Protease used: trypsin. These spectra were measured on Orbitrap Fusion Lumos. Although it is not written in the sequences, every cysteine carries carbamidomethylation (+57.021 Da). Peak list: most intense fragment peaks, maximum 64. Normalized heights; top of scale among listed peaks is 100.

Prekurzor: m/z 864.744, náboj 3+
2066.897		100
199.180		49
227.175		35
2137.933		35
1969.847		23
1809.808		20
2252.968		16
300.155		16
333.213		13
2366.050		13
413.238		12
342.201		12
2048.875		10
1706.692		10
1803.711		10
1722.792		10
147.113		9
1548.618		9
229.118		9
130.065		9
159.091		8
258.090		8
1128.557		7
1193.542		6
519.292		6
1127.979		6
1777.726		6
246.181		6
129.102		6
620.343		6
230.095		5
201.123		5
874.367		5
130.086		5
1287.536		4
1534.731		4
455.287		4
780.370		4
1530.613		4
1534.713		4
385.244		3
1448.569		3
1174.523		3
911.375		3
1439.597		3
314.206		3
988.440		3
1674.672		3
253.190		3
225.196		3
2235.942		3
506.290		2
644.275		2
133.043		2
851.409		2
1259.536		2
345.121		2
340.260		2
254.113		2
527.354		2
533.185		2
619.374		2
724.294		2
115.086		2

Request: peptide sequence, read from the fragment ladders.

The precursor ion at m/z 864.744 carries charge 3+, so its neutral mass is 2591.210 Da.

y series read C-terminus first; origin at water plus a proton (19.018):
y1 147.113: +128.095 = K
y2 246.181: +99.068 = V
y3 333.213: +87.032 = S
y4 519.292: +186.079 = W
y5 620.343: +101.051 = T
y6 780.370: +160.027 = C(+57.02)
y7 851.409: +71.039 = A
y 1193.542: +342.133 = an unassigned stretch
y 1534.731: +341.189 = an unassigned stretch
y 1722.792: +188.061 = a gap that may be G + M, or S + T (this step gives no order)
y 1809.808: +87.016 = S
y 1969.847: +160.039 = C(+57.02)
y 2066.897: +97.050 = P
y 2137.933: +71.036 = A
y 2252.968: +115.035 = D
y 2366.050: +113.082 = L/I
Gap between the last y ion and the whole peptide (MH+): 226.17 = a mass that would fit L/I + L/I

b ladder, starting at 1.007 for a proton, read from the N-terminus:
b2 227.175: +226.168 = a mass that would fit L/I + L/I
b3 340.260: +113.085 = L/I
b4 455.287: +115.027 = D

Reading, N- to C-terminus: (226.168 Da)LDAPCS(188.061 Da)(341.189 Da)(342.133 Da)ACTWSVK (unresolved stretches are given as masses). L stands for leucine or isoleucine, which have the same mass.

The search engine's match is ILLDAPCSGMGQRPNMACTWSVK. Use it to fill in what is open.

IL accounts for the 226.168 gap (calc. 226.168).
GM accounts for the 188.061 gap (calc. 188.062).
GQR accounts for the 341.189 gap (calc. 341.181).
PNM accounts for the 342.133 gap (calc. 342.136).
The whole peptide comes to 2591.212 Da, against 2591.210 measured.

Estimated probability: 0.99
Annotation:
  2066.897 y18
  199.180 a2
  227.175 b2
  2137.933 y19
  1969.847 y17
  1809.808 y16
  2252.968 y20
  300.155 LDA internal
  333.213 y3
  2366.050 y21
  413.238 LLDA internal
  342.201 LLD internal
  2048.875 y18-H2O
  1722.792 y15
  147.113 y1
  229.118 LD internal
  159.091 imm. W
  258.090 PC internal
  1193.542 y10
  519.292 y4
  246.181 y2
  129.102 y1-H2O
  620.343 y5
  230.095 PC-CO internal
  201.123 LD-CO internal
  130.086 y1-NH3
  1534.731 y13
  455.287 b4
  780.370 y6
  1174.523 y21-H2O²⁺
  2235.942 y20-NH3
  133.043 imm. C(cam)
  851.409 y7
  345.121 PCS internal
  340.260 b3
  533.185 PCSGM internal